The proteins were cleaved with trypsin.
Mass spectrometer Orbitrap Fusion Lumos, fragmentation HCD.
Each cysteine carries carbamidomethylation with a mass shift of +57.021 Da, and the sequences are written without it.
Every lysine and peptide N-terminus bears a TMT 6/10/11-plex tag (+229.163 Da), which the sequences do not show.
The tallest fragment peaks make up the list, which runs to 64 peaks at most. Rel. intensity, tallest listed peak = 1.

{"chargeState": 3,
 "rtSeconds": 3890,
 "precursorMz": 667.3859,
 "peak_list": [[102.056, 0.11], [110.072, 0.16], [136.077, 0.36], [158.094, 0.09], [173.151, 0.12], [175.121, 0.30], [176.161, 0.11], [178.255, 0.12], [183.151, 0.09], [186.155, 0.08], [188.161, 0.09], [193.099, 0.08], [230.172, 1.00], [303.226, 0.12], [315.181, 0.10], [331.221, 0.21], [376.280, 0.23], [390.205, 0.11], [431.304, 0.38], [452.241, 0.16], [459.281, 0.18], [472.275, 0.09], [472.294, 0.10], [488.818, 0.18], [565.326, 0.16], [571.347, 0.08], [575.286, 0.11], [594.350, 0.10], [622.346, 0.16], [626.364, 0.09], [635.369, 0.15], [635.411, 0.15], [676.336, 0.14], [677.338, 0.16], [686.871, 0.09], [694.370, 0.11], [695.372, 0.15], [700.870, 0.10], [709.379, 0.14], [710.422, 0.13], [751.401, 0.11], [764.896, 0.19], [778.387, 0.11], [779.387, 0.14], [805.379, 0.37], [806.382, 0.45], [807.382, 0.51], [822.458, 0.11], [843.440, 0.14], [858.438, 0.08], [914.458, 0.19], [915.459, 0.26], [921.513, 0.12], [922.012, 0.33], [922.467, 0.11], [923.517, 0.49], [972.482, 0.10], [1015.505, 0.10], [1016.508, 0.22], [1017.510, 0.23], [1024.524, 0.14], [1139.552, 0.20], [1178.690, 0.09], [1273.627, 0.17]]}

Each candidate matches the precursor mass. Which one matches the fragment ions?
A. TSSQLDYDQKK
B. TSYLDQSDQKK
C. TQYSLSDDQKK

Option C, TQYSLSDDQKK.

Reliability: secure
Fragment matches:
136.077 immonium Y
230.172 tag ion
303.226 a(1)
331.221 b(1)
376.280 y(1)
431.304 y(3) 2+
459.281 b(2)
488.818 y(4) 2+
594.350 a(3)
622.346 b(3)
709.379 b(4)
822.458 b(5)
1024.524 b(7)
1139.552 b(8)
1178.690 y(6)